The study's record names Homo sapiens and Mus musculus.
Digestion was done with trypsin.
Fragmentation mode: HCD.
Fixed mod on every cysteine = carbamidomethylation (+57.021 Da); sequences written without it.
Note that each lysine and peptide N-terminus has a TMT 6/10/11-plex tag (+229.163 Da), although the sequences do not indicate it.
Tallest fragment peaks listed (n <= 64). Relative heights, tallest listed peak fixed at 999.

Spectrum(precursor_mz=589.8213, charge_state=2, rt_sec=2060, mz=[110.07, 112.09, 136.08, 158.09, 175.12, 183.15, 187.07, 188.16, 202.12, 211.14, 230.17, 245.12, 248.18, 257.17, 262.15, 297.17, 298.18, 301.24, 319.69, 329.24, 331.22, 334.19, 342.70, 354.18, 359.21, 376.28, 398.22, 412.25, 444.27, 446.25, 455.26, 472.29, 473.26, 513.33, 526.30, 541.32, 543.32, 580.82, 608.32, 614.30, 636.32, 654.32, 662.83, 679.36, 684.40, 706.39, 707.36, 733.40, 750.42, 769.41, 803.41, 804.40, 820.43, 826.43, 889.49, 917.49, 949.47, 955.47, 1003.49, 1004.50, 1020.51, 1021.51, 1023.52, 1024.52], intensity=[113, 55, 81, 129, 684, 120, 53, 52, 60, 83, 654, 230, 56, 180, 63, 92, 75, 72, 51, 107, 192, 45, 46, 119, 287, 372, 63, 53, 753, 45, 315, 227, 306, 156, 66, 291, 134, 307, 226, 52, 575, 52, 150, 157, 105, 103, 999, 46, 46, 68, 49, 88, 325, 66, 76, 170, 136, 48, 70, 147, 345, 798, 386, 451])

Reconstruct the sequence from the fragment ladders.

The neutral mass of the precursor (m/z 589.8213, 2+) is 1177.628 Da.

With water plus a proton (19.018) as the starting point, the y ladder from the C-terminus reads:
y1 175.12: +156.10 = R
y2 262.15: +87.03 = S
y4 472.29: +210.14 = a gap that could be L/I + P
y5 543.32: +71.03 = A
y6 706.39: +163.07 = Y
y7 820.43: +114.04 = N
From the last y ion to the whole peptide (MH+): 358.21 = E with the terminal +229.16

Stepping through the b ions from the N-terminus, beginning from a proton (1.007):
b1 359.21: +358.20 = E with the terminal +229.16
b2 473.26: +114.05 = N
b3 636.32: +163.06 = Y
b4 707.36: +71.04 = A
b5 804.40: +97.04 = P
b6 917.49: +113.09 = L/I
The whole peptide (MH+ - H2O) lies 243.13 above the last b ion, matching a gap that could be R + S

The matched peptide is ENYAPLSR, calculated mass 1177.629 Da. Telling L from I takes more than these masses.

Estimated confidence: 99%
Annotated peaks:
- y(1), 175.12
- y(2), 262.15
- y(4), 472.29
- y(5), 543.32
- y(6), 706.39
- y(7), 820.43
- b(1), 359.21
- b(2), 473.26
- b(3), 636.32
- b(4), 707.36
- b(5), 804.40
- b(6), 917.49
- y(1)-NH3, 158.09
- y(2)-NH3, 245.12
- y(4)-NH3, 455.26
- y(5)-NH3, 526.30
- y(7)-NH3, 803.41
- a(1), 331.22
- a(3), 608.32
- a(4), 679.36
- a(6), 889.49
- prec-H2O(2+), 580.82
- internal PL-CO, 183.15
- internal PL, 211.14
- internal PLS, 298.18
- R-NH3 immonium, 112.09
- Y immonium, 136.08
- intact tag, 230.17